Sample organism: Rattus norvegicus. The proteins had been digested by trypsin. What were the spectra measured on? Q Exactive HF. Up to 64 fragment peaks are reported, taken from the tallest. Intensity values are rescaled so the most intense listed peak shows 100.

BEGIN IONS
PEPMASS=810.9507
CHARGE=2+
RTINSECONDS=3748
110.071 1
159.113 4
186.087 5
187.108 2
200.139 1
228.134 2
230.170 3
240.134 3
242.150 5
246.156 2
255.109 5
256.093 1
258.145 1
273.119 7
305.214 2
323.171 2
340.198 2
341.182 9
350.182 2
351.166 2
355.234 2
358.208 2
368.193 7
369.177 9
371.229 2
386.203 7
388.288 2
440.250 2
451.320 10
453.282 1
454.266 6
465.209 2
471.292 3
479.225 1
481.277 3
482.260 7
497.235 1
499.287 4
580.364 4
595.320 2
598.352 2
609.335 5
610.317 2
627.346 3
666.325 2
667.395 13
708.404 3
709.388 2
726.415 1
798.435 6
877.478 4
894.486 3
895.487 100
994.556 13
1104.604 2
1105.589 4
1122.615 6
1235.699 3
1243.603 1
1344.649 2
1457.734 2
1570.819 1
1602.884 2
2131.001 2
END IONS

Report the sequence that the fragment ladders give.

Precursor: m/z 810.9507; charge: 2+; neutral mass: 1619.887 Da.

Starting from water plus a proton (19.018), the y series reads from the C-terminus:
y1 451.320: +432.302 = K(+304.21)
y2 580.364: +129.044 = E
y3 667.395: +87.031 = S
y4 798.435: +131.040 = M
y5 895.487: +97.052 = P
y6 994.556: +99.069 = V
y7 1122.615: +128.059 = Q
y8 1235.699: +113.084 = L/I
The gap from the last y ion to the whole peptide (MH+) is 385.20, which corresponds to an unread stretch

b ladder as read from the N-terminus, with a proton (1.007) as the base:
b2 186.087: +185.080 = perhaps A + N, or G + Q (order unknown)
b3 273.119: +87.032 = S
b4 386.203: +113.084 = L/I
b5 499.287: +113.084 = L/I
b6 627.346: +128.059 = Q
b7 726.415: +99.069 = V

The steps fix [185.080 Da]SLLQVPMSEK[+304.2071], where a mass stands for residues that they leave open. Mass does not tell L from I, so L stands for either.

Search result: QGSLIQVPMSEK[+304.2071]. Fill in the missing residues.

- QG: calculated 185.080, observed 185.080
Its calculated mass is 1619.888 Da, and the precursor gives 1619.887.

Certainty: 0.99
Marked peaks: {"b2": 186.087, "internal QV-CO": 200.139, "internal QV": 228.134, "internal GSL-H2O": 240.134, "internal IQ": 242.150, "b3-H2O": 255.109, "b3-NH3": 256.093, "internal GSL": 258.145, "b3": 273.119, "intact tag": 305.214, "internal LIQ": 355.234, "a4": 358.208, "b4-H2O": 368.193, "b4-NH3": 369.177, "internal GSLI": 371.229, "b4": 386.203, "y1": 451.320, "a5": 471.292, "b5-H2O": 481.277, "b5-NH3": 482.260, "b5": 499.287, "y2": 580.364, "b6-H2O": 609.335, "b6-NH3": 610.317, "b6": 627.346, "y3": 667.395, "b7-H2O": 708.404, "b7-NH3": 709.388, "b7": 726.415, "y4": 798.435, "y5-H2O": 877.478, "y5": 895.487, "y6": 994.556, "y7-H2O": 1104.604, "y7-NH3": 1105.589, "y7": 1122.615, "y8": 1235.699}